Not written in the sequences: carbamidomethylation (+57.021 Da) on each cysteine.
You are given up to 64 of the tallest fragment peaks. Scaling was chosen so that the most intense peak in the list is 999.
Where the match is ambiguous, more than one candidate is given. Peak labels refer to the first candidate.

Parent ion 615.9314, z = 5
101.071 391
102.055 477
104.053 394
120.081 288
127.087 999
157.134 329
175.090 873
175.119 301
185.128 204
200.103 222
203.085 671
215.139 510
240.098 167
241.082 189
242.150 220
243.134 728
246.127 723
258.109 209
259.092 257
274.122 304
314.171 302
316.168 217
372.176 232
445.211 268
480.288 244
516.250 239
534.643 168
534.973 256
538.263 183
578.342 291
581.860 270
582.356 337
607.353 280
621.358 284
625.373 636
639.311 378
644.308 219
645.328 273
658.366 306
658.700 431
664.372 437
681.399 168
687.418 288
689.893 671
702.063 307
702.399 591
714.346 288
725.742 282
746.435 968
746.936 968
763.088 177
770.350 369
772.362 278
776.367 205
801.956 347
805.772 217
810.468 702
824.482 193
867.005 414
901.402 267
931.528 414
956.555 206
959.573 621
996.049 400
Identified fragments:
mz,ion
175.119,y1 +R
687.418,y6
824.482,y7 +H
581.860,y10 2+ +PKL
625.373,y11 2+ +S
689.893,y12 2+ +E
746.435,y13 2+ +L
810.468,y14 2+ +Q
867.005,y15 2+ +L
578.342,y15 3+
931.528,y16 2+ +E
621.358,y16 3+
996.049,y17 2+ +E
664.372,y17 3+
702.063,y18 3+ +L
725.742,y19 3+ +A
203.085,b2 +AM
316.168,b3 +L
445.211,b4 +E
516.250,b5 +A
644.308,b6 +Q
772.362,b7 +Q
901.402,b8 +E
801.956,y14-NH3 2+
175.090,a2
157.134,internal AL-CO
185.128,internal AL
200.103,internal AQ
215.139,internal LE-CO
240.098,internal QE-H2O
241.082,internal EE-H2O
242.150,internal LQ
243.134,internal LE
258.109,internal QE
259.092,internal EE
314.171,internal LEA
372.176,internal LEE
101.071,Imm-Q
102.055,Imm-E
104.053,Imm-M
582.356,y10 2+ M+1
702.399,y18 3+ M+1
746.936,y13 2+ M+1
Best hit: AMLEAQQEALEELQLESPKLHAEAIKR - secure, 99%
PTMs: none
Elemental formula: C133H223N37O44S
Error: +4.4 ppm
Intensity explained: 71%
Bond coverage: 19 of 26
Source protein: Large ribosomal subunit protein mL40 (MRPL40, Q9NQ50)
Neutral mass: 3074.621 Da

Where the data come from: The specimen is from Homo sapiens. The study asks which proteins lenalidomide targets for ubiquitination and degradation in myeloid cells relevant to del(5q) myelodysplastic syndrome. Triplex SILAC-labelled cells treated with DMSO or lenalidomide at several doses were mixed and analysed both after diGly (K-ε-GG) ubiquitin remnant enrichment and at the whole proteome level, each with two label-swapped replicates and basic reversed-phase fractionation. The sample: extract: whole proteome; method: triplex SILAC (light/medium/heavy), basic reversed-phase fractionation, Q Exactive; silac mix: light DMSO, medium lenalidomide 1 uM, heavy lenalidomide 10 uM; fraction: 05. The proteins had been digested by trypsin. Acquired with HCD fragmentation.